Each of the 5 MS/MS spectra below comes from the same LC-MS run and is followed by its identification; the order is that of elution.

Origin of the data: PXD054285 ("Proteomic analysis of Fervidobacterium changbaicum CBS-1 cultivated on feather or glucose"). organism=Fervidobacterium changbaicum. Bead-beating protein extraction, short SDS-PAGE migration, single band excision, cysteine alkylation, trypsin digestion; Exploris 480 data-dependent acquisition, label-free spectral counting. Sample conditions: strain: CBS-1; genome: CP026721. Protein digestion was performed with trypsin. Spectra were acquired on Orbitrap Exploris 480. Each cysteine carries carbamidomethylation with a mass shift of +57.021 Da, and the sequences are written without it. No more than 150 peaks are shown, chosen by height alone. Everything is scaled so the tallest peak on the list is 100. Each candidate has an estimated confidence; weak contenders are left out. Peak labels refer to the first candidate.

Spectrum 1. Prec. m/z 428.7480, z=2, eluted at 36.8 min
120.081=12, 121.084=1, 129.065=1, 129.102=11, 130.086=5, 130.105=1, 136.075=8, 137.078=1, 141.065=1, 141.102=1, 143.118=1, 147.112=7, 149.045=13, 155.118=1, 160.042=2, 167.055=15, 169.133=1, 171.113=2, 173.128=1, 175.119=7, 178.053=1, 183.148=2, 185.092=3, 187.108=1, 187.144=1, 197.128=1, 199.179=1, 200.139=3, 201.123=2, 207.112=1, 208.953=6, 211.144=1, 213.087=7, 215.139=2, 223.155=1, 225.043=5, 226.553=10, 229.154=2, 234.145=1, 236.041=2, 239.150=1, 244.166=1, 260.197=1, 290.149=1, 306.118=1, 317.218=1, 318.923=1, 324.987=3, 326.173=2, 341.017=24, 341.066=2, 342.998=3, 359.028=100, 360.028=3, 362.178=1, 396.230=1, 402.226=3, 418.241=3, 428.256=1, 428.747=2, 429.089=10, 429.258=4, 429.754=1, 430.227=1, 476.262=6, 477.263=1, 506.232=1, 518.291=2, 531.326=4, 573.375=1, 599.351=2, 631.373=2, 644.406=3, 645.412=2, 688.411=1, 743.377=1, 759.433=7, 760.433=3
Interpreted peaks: 175.119 [y1], 185.092 [a2], 213.087 [b2], 290.149 [y2], 326.173 [b3], 418.241 [y3], 428.747 [precursor^2], 531.326 [y4], 644.406 [y5], 645.412 [y5 M+1], 759.433 [y6], 760.433 [y6 M+1]
What it could be:
#1 PDILKDR | 0.85
PTMs: none; Monoisotopic mass: 855.4814 Da; Precursor neutral mass: 855.481 Da; Cleavage: one end was not made by the enzyme

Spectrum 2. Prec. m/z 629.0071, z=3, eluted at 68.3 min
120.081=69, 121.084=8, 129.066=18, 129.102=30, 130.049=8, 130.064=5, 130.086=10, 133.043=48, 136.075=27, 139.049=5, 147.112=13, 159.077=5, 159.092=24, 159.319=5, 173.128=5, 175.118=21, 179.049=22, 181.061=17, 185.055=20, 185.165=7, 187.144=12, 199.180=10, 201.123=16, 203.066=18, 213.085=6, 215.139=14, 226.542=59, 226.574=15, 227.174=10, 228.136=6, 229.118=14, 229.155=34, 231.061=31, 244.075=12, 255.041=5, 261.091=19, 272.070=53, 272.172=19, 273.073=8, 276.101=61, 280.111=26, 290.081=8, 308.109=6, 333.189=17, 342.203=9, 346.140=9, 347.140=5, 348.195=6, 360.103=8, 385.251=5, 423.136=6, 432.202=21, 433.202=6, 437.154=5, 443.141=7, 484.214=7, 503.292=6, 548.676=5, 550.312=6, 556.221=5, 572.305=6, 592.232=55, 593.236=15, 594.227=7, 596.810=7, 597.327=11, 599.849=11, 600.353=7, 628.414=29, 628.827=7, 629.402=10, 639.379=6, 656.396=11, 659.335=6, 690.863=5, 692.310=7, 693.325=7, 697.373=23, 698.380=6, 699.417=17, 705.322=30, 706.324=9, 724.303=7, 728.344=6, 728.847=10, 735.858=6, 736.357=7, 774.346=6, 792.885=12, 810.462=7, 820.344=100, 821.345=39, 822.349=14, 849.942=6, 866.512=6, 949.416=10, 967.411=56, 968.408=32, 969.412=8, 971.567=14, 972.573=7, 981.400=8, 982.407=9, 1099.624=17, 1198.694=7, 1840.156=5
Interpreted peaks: 129.102 [y1-18], 130.086 [y1-17], 147.112 [y1], 159.092 [Imm-W], 203.066 [a2], 231.061 [b2], 333.189 [y2], 360.103 [b3], 443.141 [b4-18], 503.292 [y4], 550.312 [y10^2], 556.221 [b5-18], 599.849 [y11^2], 600.353 [y11^2 M+1], 656.396 [y12^2], 699.417 [y6], 971.567 [y9], 972.573 [y9 M+1], 1099.624 [y10], 1198.694 [y11]
What it could be:
#1 DDETLIVQSGKPVAVWK | 0.99
PTMs: none; Monoisotopic mass: 1883.9993 Da; Precursor neutral mass: 1883.999 Da; Cleavage: one end was not made by the enzyme

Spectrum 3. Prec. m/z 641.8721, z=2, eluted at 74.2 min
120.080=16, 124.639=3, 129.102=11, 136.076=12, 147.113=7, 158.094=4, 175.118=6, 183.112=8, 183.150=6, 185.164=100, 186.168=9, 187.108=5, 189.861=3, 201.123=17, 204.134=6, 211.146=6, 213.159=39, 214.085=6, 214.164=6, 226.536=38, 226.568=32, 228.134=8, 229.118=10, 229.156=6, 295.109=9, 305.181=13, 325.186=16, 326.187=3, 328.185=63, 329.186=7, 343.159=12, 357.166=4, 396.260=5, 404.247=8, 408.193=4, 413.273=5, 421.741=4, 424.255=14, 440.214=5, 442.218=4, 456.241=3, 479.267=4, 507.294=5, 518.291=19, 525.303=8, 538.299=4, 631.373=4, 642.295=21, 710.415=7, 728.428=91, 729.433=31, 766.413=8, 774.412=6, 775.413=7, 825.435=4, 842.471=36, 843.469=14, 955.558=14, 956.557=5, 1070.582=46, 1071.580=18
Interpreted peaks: 129.102 [y1-18], 147.113 [y1], 183.112 [internal VT-18], 185.164 [a2], 186.168 [a2 M+1], 187.108 [y2-17], 201.123 [internal VT], 204.134 [y2], 213.159 [b2], 214.164 [b2 M+1], 228.134 [internal LN], 229.118 [internal DL], 305.181 [y3], 325.186 [internal LNP], 326.187 [internal LNP M+1], 328.185 [b3], 329.186 [b3 M+1], 343.159 [internal DLN], 404.247 [y4], 421.741 [y8^2], 424.255 [internal PLNV], 440.214 [internal DLNP], 518.291 [y5], 525.303 [internal PLNVT], 631.373 [y6], 710.415 [y7-18], 728.428 [y7], 729.433 [y7 M+1], 825.435 [y8-17], 842.471 [y8], 843.469 [y8 M+1], 955.558 [y9], 956.557 [y9 M+1], 1070.582 [y10], 1071.580 [y10 M+1]
What it could be:
#1 LVDLNPLNVTGK | 0.99
PTMs: none; Monoisotopic mass: 1281.7293 Da; Precursor neutral mass: 1281.730 Da; Cleavage: one end was not made by the enzyme

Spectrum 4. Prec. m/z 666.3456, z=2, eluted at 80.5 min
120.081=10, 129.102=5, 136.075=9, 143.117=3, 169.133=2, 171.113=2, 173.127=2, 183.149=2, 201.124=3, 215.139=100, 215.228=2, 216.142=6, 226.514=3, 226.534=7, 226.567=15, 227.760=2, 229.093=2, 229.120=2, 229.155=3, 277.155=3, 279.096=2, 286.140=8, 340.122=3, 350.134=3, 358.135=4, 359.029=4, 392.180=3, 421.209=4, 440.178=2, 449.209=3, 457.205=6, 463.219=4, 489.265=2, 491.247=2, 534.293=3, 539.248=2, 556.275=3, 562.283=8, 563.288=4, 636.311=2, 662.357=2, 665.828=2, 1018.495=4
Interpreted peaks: 136.075 [Imm-Y], 143.117 [a2], 171.113 [b2], 201.124 [internal VE-28], 215.139 [y2], 216.142 [y2 M+1], 229.093 [internal NN], 229.120 [internal VE], 277.155 [internal YL], 279.096 [internal DY], 286.140 [b3], 350.134 [internal ADY], 358.135 [internal ENN], 392.180 [internal DYL], 421.209 [a4], 449.209 [b4], 457.205 [internal VENN], 463.219 [internal ADYL], 491.247 [internal DYLV], 534.293 [a5], 562.283 [b5], 563.288 [b5 M+1], 1018.495 [b9]
What it could be:
#1 VADYLVENNVPV | 0.99
PTMs: none; Monoisotopic mass: 1330.6769 Da; Precursor neutral mass: 1330.677 Da; Cleavage: one end was not made by the enzyme

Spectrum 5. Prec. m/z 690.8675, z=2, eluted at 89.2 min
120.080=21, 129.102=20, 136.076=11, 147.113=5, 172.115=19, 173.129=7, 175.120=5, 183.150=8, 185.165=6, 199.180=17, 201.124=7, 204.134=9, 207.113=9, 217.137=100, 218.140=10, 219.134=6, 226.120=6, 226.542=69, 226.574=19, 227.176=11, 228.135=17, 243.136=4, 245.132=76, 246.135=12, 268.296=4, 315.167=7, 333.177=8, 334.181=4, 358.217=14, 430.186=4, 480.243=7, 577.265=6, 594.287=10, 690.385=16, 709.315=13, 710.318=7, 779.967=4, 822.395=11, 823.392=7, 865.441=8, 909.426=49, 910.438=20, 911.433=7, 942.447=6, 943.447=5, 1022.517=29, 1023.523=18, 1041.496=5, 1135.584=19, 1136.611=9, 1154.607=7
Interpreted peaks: 120.080 [Imm-F], 129.102 [y1-18], 147.113 [y1], 173.129 [internal IS-28], 199.180 [internal II-28], 201.124 [internal IS], 204.134 [y2], 217.137 [a2], 218.140 [a2 M+1], 227.176 [internal II], 245.132 [b2], 246.135 [b2 M+1], 315.167 [y3-18], 333.177 [y3], 334.181 [y3 M+1], 358.217 [b3], 480.243 [y4], 577.265 [y5-17], 594.287 [y5], 709.315 [y6], 710.318 [y6 M+1], 822.395 [y7], 823.392 [y7 M+1], 909.426 [y8], 1022.517 [y9], 1023.523 [y9 M+1], 1135.584 [y10]
What it could be:
#1 MIIISLDNFEGK picked at isotope +1 | 0.99
PTMs: none; Monoisotopic mass: 1378.7166 Da; Precursor neutral mass: 1379.720 Da (M+1 peak)